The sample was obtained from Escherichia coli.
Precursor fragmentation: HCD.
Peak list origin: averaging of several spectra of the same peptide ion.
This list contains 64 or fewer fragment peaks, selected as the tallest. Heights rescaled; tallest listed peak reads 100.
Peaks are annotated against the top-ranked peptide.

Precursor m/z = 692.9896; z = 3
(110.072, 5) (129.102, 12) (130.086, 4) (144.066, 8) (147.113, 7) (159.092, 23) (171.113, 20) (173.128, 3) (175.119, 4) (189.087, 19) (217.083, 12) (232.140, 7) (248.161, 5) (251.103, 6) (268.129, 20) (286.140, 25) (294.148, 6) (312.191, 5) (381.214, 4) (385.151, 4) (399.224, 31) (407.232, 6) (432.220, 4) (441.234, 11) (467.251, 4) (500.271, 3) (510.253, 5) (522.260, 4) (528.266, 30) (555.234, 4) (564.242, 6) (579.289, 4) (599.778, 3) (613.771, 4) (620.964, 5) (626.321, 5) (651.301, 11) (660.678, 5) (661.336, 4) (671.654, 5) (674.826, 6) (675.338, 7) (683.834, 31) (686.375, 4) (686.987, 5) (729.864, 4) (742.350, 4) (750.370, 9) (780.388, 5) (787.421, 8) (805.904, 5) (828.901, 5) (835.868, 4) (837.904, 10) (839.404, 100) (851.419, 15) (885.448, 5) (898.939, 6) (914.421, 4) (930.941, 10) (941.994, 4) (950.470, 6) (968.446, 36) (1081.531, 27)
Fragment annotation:
| m/z | ion |
|---|---|
| 147.113 | y1 +K |
| 294.148 | y2 +M[+15.9949] |
| 407.232 | y3 +L |
| 522.260 | y4 +D |
| 651.301 | y5 +E |
| 750.370 | y6 +V |
| 851.419 | y7 +T |
| 661.336 | y12 2+ |
| 729.864 | y13 2+ +H |
| 780.388 | y14 2+ +T |
| 837.904 | y15 2+ +D |
| 930.941 | y16 2+ +W |
| 620.964 | y16 3+ |
| 217.083 | b2 +DT |
| 564.242 | b10 2+ |
| 613.771 | b11 2+ +V |
| 835.868 | b15 2+ |
| 129.102 | y1-H2O |
| 130.086 | y1-NH3 |
| 686.375 | y6-CH4SO |
| 787.421 | y7-CH4SO |
| 805.904 | y15-CH4SO 2+ |
| 828.901 | y15-H2O 2+ |
| 898.939 | y16-CH4SO 2+ |
| 385.151 | b3-H2O |
| 555.234 | b10-H2O 2+ |
| 189.087 | a2 |
| 671.654 | precursor-CH4SO 3+ |
| 686.987 | precursor-H2O 3+ |
| 110.072 | imm. H |
| 159.092 | imm. W |
Best candidate: DTWDTHGGKEVTVEDLM[+15.9949]K (confidence 99%)
Modified residues: oxidation on M17; Chemical formula: C88H137N23O33S; Monoisotopic mass: 2075.9470 Da; Explained intensity: 34%; Bonds covered: 13 of 17; Order not fixed by the main ion series: D1-T2, G7-E10